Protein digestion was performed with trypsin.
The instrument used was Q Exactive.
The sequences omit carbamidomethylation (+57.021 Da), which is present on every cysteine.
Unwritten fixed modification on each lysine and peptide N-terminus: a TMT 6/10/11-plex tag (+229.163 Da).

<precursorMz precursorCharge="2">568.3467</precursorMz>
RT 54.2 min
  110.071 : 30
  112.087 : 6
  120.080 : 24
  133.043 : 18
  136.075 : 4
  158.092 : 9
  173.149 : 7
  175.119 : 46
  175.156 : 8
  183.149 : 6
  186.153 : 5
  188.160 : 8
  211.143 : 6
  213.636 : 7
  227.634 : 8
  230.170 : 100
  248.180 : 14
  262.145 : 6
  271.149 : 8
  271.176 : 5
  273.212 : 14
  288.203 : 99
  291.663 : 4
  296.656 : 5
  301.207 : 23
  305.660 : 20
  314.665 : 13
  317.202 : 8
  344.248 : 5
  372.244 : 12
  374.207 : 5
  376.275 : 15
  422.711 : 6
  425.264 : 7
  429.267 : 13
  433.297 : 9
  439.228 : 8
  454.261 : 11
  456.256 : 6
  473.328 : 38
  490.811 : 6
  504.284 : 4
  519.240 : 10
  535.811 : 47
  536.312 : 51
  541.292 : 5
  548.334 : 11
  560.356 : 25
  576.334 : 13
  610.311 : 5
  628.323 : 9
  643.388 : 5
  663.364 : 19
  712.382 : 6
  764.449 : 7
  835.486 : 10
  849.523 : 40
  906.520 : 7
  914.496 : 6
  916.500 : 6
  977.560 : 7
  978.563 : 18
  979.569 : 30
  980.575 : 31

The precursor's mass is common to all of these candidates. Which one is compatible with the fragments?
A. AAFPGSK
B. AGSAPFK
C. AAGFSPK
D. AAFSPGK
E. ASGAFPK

C, namely AAGFSPK. Matched b and y ion counts: 5 for A, 3 for B, 10 for C, 6 for D and 5 for E.

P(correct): 99%
Peak labels:
| m/z | ion |
|---|---|
| 376.28 | y1 |
| 473.33 | y2 |
| 560.36 | y3 |
| 764.45 | y5 |
| 835.49 | y6 |
| 301.21 | b1 |
| 372.24 | b2 |
| 429.27 | b3 |
| 576.33 | b4 |
| 663.36 | b5 |
| 273.21 | a1 |
| 344.25 | a2 |
| 120.08 | imm(F) |
| 230.17 | intact tag |